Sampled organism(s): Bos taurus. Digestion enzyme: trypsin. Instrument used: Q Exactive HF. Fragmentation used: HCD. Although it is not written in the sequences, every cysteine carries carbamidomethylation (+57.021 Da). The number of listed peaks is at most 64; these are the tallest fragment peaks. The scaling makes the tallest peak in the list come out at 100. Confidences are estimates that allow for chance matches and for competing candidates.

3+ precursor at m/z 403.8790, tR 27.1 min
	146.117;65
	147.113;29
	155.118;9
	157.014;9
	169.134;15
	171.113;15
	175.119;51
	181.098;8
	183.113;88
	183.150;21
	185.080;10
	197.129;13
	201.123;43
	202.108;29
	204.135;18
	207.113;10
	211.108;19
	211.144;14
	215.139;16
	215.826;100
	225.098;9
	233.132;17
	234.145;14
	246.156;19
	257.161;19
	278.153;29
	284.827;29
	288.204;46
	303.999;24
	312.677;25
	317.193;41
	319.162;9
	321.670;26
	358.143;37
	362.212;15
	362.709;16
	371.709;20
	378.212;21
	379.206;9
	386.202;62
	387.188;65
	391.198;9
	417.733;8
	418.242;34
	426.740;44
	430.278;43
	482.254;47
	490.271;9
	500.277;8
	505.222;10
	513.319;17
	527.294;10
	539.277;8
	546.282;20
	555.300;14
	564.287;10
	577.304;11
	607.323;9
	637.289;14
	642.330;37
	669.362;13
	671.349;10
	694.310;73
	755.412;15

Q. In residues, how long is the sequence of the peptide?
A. The peptide is 11 residues long.

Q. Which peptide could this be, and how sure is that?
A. EVEPLSHGSVR, confident

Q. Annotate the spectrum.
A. 175.119 is y1, 482.254 is y9-H2O++, 426.740 is y8++, 201.123 is a2, 642.330 is y6, 418.242 is y4, 278.153 is y5++, 284.827 is y8+++, 321.670 is y6++, 378.212 is y7++, 211.108 is b2-H2O, 257.161 is y2-NH3, 755.412 is y7, 555.300 is y5, 417.733 is y8-H2O++